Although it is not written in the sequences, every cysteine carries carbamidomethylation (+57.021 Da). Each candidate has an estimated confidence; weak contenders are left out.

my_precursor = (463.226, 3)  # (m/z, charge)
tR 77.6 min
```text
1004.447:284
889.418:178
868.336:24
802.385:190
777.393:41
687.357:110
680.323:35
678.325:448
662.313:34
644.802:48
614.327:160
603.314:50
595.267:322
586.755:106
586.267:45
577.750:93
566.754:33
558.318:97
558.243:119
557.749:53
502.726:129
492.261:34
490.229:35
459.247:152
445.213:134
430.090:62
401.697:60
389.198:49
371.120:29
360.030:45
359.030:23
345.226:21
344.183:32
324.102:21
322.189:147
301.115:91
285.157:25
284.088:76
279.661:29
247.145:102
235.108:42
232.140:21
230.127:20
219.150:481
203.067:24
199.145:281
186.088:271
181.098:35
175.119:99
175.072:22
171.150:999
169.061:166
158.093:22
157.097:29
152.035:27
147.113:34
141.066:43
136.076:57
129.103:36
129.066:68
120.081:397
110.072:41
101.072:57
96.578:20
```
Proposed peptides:
  VVGQDSN[Deamidated]EVHFR [0.99]
Mods: deamidation on N7; Backbone bonds with an ion: 11 of 11; Species: Caenorhabditis elegans; Observed mass: 1386.656 Da; Order taken from the database: none
Assignments: 101.072 [immonium Q], 110.072 [immonium H], 120.081 [immonium F], 129.103 [int VG-CO], 157.097 [int VG], 158.093 [y1-NH3], 171.150 [a2], 175.072 [int DS-CO], 175.119 [y1], 186.088 [int GQ], 199.145 [b2], 203.067 [int DS], 230.127 [y3 2+], 279.661 [y4 2+], 285.157 [int VGQ], 301.115 [int GQD], 322.189 [y2], 344.183 [y5 2+], 401.697 [y6 2+], 445.213 [y7 2+], 459.247 [y3], 502.726 [y8 2+], 557.749 [y9-H2O 2+], 558.243 [y9-NH3 2+], 558.318 [y4], 566.754 [y9 2+], 586.267 [y10-H2O 2+], 586.755 [y10-NH3 2+], 595.267 [y10 2+], 644.802 [y11 2+], 687.357 [y5], 802.385 [y6], 889.418 [y7], 1004.447 [y8]

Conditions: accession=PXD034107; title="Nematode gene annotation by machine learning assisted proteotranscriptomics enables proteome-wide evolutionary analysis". Species sampled: Caenorhabditis elegans. Proteotranscriptomics study combining RNA sequencing with mass spectrometry proteomics and machine learning quality control to improve gene annotations across many nematode species. Protein extracts from each species were separated by SDS-PAGE and each lane was cut into eight gel slices, which were measured separately. Sample conditions: fraction: gel slice 7. The peptides come from proteins digested with trypsin. Peptides were fragmented with HCD and the spectra were recorded on Q Exactive.